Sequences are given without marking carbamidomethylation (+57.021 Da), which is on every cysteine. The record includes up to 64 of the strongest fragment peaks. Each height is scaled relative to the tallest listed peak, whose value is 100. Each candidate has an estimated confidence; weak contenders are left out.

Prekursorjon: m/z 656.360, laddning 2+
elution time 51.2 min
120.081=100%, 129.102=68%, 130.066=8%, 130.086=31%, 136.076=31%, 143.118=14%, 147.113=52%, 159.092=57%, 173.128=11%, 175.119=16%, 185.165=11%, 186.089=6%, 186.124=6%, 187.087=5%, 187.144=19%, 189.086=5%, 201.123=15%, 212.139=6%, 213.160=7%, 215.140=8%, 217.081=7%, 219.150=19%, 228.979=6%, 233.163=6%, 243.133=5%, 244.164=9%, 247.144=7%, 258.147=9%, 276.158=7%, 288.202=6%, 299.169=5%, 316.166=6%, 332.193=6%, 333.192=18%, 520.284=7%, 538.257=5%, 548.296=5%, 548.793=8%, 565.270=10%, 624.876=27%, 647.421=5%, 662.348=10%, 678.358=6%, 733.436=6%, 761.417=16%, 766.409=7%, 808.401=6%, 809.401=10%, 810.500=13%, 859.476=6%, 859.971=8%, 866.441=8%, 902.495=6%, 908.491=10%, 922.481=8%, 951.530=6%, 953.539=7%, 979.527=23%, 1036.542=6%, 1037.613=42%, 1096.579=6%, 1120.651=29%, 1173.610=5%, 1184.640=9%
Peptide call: K(+14.02)YEINVFAWK
P(correct): 85%
Modified residues: methylation on K1; Theoretical neutral mass: 1310.7023 Da; Measured neutral mass: 1310.705 Da; Stretches of unproven order: K1-N5
Annotated peaks:
y1: 147.113
y2: 333.192
b5: 662.348
b6: 761.417
b7: 908.491
b8: 979.527
y1-H2O: 129.102
y1-NH3: 130.086
y2-NH3: 316.166
a8: 951.530
imm(F): 120.081
imm(Y): 136.076
imm(W): 159.092

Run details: Sample details: organism: Metallosphaera javensis and Candidatus Micrarchaeota ARM-1; material: whole cells; treatment: co-culture with symbiont ARM-1. The protease used was trypsin. Spectra were acquired by HCD fragmentation; the instrument was Orbitrap Exploris 480.